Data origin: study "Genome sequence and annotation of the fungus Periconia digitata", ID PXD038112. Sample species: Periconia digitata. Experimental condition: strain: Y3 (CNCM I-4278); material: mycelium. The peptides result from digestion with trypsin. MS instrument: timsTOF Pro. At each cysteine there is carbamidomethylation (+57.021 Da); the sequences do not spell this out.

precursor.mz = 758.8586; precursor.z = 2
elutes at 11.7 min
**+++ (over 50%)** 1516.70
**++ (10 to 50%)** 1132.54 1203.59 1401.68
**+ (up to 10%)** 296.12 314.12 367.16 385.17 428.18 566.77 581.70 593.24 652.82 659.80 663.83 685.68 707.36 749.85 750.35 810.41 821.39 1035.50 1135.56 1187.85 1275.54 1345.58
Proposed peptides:
- DPTAPDVNPNHSPR (confidence 99%)
Modifications: none
Calculated monoisotopic mass: 1515.7066 Da
Mass error: -2.6 ppm
Matched intensity: 90%
Bond coverage: 7 of 13
Organism: Periconia digitata
Peaks accounted for:
- 296.12: b3-H2O
- 367.16: b4-H2O
- 385.17: b4
- 566.77: y10^2+
- 652.82: y12^2+
- 707.36: y6
- 749.85: precursor-H2O^2+
- 750.35: precursor-NH3^2+
- 821.39: y7
- 1035.50: y9
- 1132.54: y10
- 1203.59: y11
- 1401.68: y13
- 1516.70: precursor